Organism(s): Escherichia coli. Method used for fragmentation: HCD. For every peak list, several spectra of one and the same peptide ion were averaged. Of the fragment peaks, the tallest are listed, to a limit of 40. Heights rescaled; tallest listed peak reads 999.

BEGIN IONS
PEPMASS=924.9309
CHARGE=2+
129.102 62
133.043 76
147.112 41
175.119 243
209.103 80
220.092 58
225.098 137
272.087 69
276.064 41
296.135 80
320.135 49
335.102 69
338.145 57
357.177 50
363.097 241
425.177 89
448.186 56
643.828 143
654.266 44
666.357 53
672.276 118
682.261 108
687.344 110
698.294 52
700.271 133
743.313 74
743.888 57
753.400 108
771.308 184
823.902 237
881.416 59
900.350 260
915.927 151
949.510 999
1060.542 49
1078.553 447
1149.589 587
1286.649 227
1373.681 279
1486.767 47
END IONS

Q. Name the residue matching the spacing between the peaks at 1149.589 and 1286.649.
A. The interval measures 137.060 and matches histidine (H), residue mass 137.059.

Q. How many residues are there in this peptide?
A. It contains 17 residues.

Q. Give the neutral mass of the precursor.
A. A neutral mass of 1847.847 Da follows from (m/z − 1.00728) × 2.

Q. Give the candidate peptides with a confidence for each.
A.
- SN[+0.9840]C[+57.0215]ISHAEPVSSSFAVR (0.99)

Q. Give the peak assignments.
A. Imm-C(cam) at 133.043 | y1+ at 175.119 | HA internal at 209.103 | SH internal at 225.098 | N[+0.9840]C[+57.0215] internal at 276.064 | SHA internal at 296.135 | HAE-H2O internal at 320.135 | a3+ at 335.102 | HAE internal at 338.145 | b3+ at 363.097 | SHAE internal at 425.177 | y12++ at 643.828 | y6+ at 666.357 | a6+ at 672.276 | b6-H2O+ at 682.261 | y13++ at 687.344 | b6+ at 700.271 | a7+ at 743.313 | y14++ at 743.888 | b7+ at 771.308 | y15++ at 823.902 | y16++ at 881.416 | b8+ at 900.350 | prec-H2O++ at 915.927 | y9+ at 949.510 | y10-H2O+ at 1060.542 | y10+ at 1078.553 | y11+ at 1149.589 | y12+ at 1286.649 | y13+ at 1373.681 | y14+ at 1486.767

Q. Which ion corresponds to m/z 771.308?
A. At m/z 771.308: b7+, corresponding to the first 7 residues (SNCISHA), charge 1+.

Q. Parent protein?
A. Aspartate carbamoyltransferase regulatory chain (pyrI, P0A7F3), residues 112 to 128.

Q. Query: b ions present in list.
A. b3, b6, b7 and b8.